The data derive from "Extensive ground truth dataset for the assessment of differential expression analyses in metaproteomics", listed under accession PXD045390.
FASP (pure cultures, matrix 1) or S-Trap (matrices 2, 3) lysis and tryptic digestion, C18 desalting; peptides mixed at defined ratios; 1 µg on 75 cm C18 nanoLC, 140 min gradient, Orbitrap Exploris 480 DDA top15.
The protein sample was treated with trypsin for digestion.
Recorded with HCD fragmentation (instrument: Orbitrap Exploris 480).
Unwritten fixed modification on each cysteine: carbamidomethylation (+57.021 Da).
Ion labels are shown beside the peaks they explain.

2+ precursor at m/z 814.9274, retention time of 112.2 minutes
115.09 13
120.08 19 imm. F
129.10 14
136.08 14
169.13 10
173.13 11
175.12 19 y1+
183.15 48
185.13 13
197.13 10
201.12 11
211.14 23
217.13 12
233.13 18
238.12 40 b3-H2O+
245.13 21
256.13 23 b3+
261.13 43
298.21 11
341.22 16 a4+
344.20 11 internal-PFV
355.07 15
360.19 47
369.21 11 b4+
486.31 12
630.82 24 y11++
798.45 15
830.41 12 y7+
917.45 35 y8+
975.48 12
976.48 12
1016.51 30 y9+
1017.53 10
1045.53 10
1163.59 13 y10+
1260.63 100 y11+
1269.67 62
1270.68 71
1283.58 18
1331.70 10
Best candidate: GTPLPFVSSGPEWVR 0.99
Modified residues: none
Formula: C76H113N19O21
Precursor error: +2.7 ppm
Backbone bonds with an ion: 7 of 14
Species: Rhizobium johnstonii
Residues the ladder does not order: G1-P3, S9-V14